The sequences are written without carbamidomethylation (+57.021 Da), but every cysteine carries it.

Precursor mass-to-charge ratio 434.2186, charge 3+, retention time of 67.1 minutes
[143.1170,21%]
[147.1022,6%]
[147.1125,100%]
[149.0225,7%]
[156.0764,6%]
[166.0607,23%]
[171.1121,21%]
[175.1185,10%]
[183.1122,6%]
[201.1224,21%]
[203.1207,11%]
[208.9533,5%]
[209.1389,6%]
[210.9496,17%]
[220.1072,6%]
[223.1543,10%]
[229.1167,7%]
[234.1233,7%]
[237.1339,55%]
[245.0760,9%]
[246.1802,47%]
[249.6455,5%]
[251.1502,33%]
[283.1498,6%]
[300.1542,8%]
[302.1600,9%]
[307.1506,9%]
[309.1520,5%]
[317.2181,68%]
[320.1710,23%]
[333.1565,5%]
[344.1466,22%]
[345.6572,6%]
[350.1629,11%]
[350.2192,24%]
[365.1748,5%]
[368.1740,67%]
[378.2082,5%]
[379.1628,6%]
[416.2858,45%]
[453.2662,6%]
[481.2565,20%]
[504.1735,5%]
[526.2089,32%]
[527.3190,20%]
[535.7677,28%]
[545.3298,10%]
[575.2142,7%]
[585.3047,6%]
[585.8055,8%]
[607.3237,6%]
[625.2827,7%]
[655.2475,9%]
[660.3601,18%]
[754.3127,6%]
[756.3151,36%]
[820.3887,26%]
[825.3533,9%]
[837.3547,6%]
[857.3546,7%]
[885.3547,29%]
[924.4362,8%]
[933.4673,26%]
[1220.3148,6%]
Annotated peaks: 147.1125 is y1 +K, 246.1802 is y2 +V, 317.2181 is y3 +A, 416.2858 is y4 +V, 545.3298 is y5 +E, 660.3601 is y6 +D, 820.3887 is y7 +C, 933.4673 is y8 +L, 535.7677 is y9^2+ +H, 585.3047 is y10^2+ +V, 368.1740 is b3 +MVH, 481.2565 is b4 +L, 756.3151 is b6 +CD, 885.3547 is b7 +E, 527.3190 is y5-18, 350.1629 is b3-18, 203.1207 is a2, 453.2662 is a4, 143.1170 is internal-VA-28, 171.1121 is internal-VA, 201.1224 is internal-EV-28, 209.1389 is internal-VH-28, 223.1543 is internal-HL-28, 229.1167 is internal-EV, 237.1339 is internal-VH, 245.0760 is internal-DE, 251.1502 is internal-HL, 300.1542 is internal-EVA, 344.1466 is internal-DEV, 350.2192 is internal-VHL, 504.1735 is internal-CDEV, 526.2089 is internal-HLCD, 585.8055 is y10^2+ iso1
Interpretation: MVHLCDEVAVK
Reliability: 99%
Mods: only the fixed ones
Share of listed intensity explained: 78%
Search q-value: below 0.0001
Protein: 3-methyl-2-oxobutanoate dehydrogenase (2-methylpropanoyl-transferring) (B9G79_13730, A0A1Z3NAU4)
Precursor neutral mass: 1299.634 Da

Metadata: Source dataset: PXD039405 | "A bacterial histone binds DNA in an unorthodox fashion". Recorded for this sample: organism: Bdellovibrio bacteriovorus; material: cells; extract: whole cell extract; method: Q Exactive, HCD, 120 min gradient. Digestion: trypsin. How were the ions fragmented? By HCD.